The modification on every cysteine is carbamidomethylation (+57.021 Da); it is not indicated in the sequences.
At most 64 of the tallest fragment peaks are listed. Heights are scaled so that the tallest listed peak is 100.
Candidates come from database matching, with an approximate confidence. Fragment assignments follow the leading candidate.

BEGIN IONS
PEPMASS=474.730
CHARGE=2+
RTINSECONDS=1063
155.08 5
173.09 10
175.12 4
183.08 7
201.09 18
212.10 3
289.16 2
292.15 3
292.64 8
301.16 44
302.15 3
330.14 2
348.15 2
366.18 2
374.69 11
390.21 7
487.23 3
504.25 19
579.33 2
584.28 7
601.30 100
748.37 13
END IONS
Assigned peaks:
- 601.30: y5
- 301.16: y5^2+
- 504.25: y4
- 201.09: b2
- 748.37: y6
- 374.69: y6^2+
- 173.09: a2
- 292.64: y5-NH3^2+
- 584.28: y5-NH3
- 390.21: y3
- 183.08: b2-H2O
- 175.12: y1
- 487.23: y4-NH3
- 292.15: y5-H2O^2+
- 212.10: int PN
- 289.16: y2
- 348.15: b3
- 366.18: y6-NH3^2+
- 330.14: b3-H2O
Assignment: Q[+0.9840]AFPNTNR, 0.99
Chemical formula: C40H61N13O14; Matched intensity: 96%; Cleavages seen: 6 of 7; Taxon: Homo sapiens; Observed mass: 947.445 Da; Order not shown by the fragments: Q1-A2

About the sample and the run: The sample is from Homo sapiens. Protein digestion was performed with trypsin. Fragmentation mode: HCD.